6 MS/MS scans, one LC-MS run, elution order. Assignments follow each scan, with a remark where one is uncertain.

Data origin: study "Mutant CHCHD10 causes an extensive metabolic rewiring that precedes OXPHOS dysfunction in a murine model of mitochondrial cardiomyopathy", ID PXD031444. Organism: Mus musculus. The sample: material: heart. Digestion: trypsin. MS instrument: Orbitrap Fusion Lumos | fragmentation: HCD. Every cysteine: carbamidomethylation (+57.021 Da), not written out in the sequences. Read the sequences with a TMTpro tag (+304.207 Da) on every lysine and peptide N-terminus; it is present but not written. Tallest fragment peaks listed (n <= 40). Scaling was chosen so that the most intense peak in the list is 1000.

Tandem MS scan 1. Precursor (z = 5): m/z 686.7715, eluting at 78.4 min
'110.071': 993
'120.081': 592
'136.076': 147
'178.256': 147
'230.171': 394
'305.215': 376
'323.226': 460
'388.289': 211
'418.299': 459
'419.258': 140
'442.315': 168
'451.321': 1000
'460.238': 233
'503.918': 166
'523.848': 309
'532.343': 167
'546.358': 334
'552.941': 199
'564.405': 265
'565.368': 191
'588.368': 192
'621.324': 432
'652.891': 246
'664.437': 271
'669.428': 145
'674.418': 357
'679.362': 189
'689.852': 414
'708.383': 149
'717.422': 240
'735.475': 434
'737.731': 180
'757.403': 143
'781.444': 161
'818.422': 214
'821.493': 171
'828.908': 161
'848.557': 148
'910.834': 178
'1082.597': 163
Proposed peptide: none found

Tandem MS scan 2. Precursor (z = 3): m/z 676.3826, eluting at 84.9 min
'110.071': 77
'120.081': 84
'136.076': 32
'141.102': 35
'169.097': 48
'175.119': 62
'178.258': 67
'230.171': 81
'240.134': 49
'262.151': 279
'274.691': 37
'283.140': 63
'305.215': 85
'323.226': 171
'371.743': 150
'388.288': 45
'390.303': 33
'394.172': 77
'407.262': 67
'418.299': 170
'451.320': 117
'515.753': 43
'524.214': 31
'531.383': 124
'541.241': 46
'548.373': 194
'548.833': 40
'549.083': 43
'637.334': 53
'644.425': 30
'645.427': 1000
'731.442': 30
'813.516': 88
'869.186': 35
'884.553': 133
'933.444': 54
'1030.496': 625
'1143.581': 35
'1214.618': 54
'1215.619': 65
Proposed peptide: ILNPAAIPE[Dehydrated]GQFIDSR
Estimated confidence: 80%
Fragment assignments: b(3) 645.427, y(9) 1030.496, y(2) 262.151, b(1) 418.299, b(6) 884.553, b(2) 531.383, b(5) 813.516, cleaved tag 305.215, imm(F) 120.081, internal PE[Dehydrated]GQ 394.172, y(11) iso1 1215.619, internal NPA 283.140, y(1) 175.119, y(11) 1214.618, y(8) 933.444, y(5) 637.334, internal PAA 240.134, internal PA 169.097, internal PE[Dehydrated]GQF 541.241, y(9)++ 515.753, internal PA-CO 141.102, y(10) 1143.581, a(1) 390.303

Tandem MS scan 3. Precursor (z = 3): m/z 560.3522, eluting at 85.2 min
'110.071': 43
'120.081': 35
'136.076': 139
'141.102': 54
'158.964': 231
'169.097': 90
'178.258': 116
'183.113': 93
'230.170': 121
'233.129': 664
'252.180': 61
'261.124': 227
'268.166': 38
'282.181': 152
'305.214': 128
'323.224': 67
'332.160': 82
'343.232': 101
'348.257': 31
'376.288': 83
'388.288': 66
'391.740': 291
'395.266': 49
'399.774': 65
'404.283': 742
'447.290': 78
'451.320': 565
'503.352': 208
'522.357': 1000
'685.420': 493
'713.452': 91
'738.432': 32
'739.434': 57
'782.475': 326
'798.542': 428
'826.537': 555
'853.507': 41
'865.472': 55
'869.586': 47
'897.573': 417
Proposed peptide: VVD[Dehydrated]LLAPYAK
Estimated confidence: 90%
Formula: C68[13C]14H133N13[15N]4O19; Precursor error: +2.0 ppm; Cleavages seen: 8 of 9
Fragment assignments: y(2) 522.357, b(1) 404.283, internal PY-CO 233.129, y(1) 451.320, b(5) 826.537, y(3) 685.420, a(5) 798.542, b(6) 897.573, y(4) 782.475, y(4)++ 391.740, internal PY 261.124, b(2) 503.352, internal LAP 282.181, imm(Y) 136.076, cleaved tag 305.214, b(4) 713.452, internal AP 169.097, a(1) 376.288, internal APY 332.160, internal AP-CO 141.102, internal LLAP 395.266, y(5) 853.507

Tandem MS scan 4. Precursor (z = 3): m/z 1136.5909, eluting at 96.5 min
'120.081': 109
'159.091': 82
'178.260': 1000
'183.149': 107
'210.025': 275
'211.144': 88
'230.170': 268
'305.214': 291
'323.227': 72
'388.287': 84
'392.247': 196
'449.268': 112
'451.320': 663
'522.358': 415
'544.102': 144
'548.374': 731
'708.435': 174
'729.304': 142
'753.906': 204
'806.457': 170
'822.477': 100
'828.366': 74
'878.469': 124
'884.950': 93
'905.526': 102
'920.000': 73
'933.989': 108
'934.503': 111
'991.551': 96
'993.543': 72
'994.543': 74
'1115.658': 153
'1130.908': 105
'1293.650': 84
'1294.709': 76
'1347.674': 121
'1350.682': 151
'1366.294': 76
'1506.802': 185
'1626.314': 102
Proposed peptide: SGPFGQIFRPDN[Deamidated]FVFGQSGAGNNWAK
Estimated confidence: 60%
Not ruled out: SGPFGQIFRPDNFVFGQSGAGNNWAK via the M+1 peak [20%]; SGPFGQIFRPDNFVFGQ[Deamidated]SGAGNNWAK [10%]
Fragment assignments (best match): y(1) 451.320, y(2) 522.358, cleaved tag 305.214, b(11)++ 753.906, b(1) 392.247, b(11) 1506.802, y(3) 708.435, b(6) 878.469, b(2) 449.268, imm(F) 120.081, p-NH3+++ 1130.908, y(4) 822.477, b(7) 991.551, b(13)++ 884.950, b(22)++ 1293.650, imm(W) 159.091, b(9) 1294.709, y(6) iso1 994.543, y(6) 993.543

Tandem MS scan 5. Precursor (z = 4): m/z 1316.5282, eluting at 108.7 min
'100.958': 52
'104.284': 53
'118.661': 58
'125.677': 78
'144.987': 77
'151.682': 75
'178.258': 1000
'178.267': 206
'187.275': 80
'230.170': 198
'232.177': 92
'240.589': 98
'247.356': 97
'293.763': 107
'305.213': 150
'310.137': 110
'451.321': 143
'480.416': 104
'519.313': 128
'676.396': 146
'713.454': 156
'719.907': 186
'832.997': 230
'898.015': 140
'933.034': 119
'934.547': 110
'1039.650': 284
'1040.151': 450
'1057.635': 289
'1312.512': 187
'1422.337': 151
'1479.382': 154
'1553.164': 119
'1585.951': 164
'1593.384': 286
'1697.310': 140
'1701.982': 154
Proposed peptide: KEGNASGVSLLEALDTILPPTR[Deamidated]PTDKPLRLPLQDVYK
Estimated confidence: 30%
Fragment assignments: y(12)++ iso1 1040.151, y(22)+++ 1057.635, b(25)++ 1593.384, y(12)++ 1039.650, b(11)++ 832.997, b(9)++ 719.907, y(22)++ 1585.951, y(3) 713.454, y(19)++ 1422.337, cleaved tag 305.213, b(8)++ 676.396, y(1) 451.321, b(4)++ 519.313, b(13)++ 933.034

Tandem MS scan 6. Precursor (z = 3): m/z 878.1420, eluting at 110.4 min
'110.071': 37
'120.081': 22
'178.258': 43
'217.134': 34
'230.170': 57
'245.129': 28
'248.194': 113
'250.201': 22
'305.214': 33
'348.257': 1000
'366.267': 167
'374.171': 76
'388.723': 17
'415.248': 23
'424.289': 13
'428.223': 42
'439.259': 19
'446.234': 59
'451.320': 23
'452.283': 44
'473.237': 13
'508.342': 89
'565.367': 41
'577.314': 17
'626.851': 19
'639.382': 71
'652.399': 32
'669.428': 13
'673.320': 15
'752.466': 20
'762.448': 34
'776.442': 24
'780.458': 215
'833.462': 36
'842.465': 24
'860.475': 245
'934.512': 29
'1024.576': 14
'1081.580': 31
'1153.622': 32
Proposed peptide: FLSQPFQ[Deamidated]VAEVFTGHMGK
Estimated confidence: 99%
Formula: C110[13C]14H188N24[15N]4O32S; Precursor error: +1.0 ppm; Cleavages seen: 13 of 17
Fragment assignments: b(4) 780.458, y(2) 508.342, internal PFQ[Deamidated] 374.171, y(3) 639.382, b(1) 452.283, b(2) 565.367, imm(H) 110.071, y(5) 833.462, b(4)-H2O 762.448, cleaved tag 305.214, b(3) 652.399, b(7) 1153.622, y(7) 1081.580, y(6) 934.512, y(4) 776.442, y(1) 451.320, imm(F) 120.081, a(4) 752.466, y(4)++ 388.723, internal PFQ[Deamidated]VAE 673.320, b(6) 1024.576, internal PFQ[Deamidated]V 473.237, a(1) 424.289